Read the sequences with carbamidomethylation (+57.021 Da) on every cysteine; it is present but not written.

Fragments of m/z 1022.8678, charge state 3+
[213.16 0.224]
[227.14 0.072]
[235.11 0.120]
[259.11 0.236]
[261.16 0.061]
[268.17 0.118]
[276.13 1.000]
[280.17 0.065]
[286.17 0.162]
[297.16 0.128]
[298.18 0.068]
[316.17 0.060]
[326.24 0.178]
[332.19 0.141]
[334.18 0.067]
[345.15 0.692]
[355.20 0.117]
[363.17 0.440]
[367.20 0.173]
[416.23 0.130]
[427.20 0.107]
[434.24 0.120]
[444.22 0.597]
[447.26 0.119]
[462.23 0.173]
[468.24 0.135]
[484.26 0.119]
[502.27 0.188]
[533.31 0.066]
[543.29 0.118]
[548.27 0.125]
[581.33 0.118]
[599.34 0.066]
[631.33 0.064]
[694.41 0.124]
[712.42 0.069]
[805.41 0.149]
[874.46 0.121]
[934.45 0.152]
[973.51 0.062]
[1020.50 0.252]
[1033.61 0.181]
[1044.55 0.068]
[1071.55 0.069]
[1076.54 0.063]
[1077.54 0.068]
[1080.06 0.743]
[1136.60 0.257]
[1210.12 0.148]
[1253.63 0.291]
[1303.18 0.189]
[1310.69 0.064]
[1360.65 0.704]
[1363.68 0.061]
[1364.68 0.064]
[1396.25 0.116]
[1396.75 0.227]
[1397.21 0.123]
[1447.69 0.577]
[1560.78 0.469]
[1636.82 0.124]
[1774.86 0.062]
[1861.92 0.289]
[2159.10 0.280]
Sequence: FQSVVSFLPTVSTILSPETVEKESEAGGK
Conf.: 99%
Not ruled out: -
Precursor mass error: +0.2 ppm; Share of listed intensity explained: 71%; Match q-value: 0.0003; Neutral mass: 3065.582 Da; Order not shown by the fragments: F1-Q2, P9-V11, S12-I14, P17-V20, K22-E23, S24-E25, G27-K29
Peak annotations:
| m/z | ion |
|---|---|
| 261.16 | y3 |
| 332.19 | y4 |
| 548.27 | y6 |
| 805.41 | y8 |
| 934.45 | y9 |
| 1360.65 | y13 |
| 1447.69 | y14 |
| 1560.78 | y15 |
| 1861.92 | y18 |
| 2159.10 | y21 |
| 1080.06 | y21^2 |
| 1136.60 | y22^2 |
| 1210.12 | y23^2 |
| 1253.63 | y24^2 |
| 1303.18 | y25^2 |
| 1396.25 | y27^2 |
| 276.13 | b2 |
| 363.17 | b3 |
| 462.23 | b4 |
| 1071.55 | y21-NH3^2 |
| 259.11 | b2-NH3 |
| 345.15 | b3-H2O |
| 444.22 | b4-H2O |
| 543.29 | b5-H2O |
| 434.24 | a4 |
| 235.11 | internal SF |
| 280.17 | internal PTV-H2O |
| 298.18 | internal PTV |
| 316.17 | internal VSF-H2O |
| 334.18 | internal VSF |
| 447.26 | internal VSFL |
| 599.34 | internal PTVSTI |
| 1396.75 | y27^2+i |

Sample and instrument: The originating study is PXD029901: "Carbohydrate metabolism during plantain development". The sample was obtained from Musa AAB Group. Lyophilized fruit pulp; phenol extraction with ammonium acetate precipitation; 20 µg protein trypsin digested, C18 spin column cleanup; Ultimate 3000 UPLC with Q Exactive Orbitrap; label-free quantification in Progenesis with Mascot search. Conditions of this sample: material: fruit pulp; extract: phenol extraction, ammonium acetate precipitation, tryptic digest. Enzyme: trypsin. Acquisition was done on Q Exactive.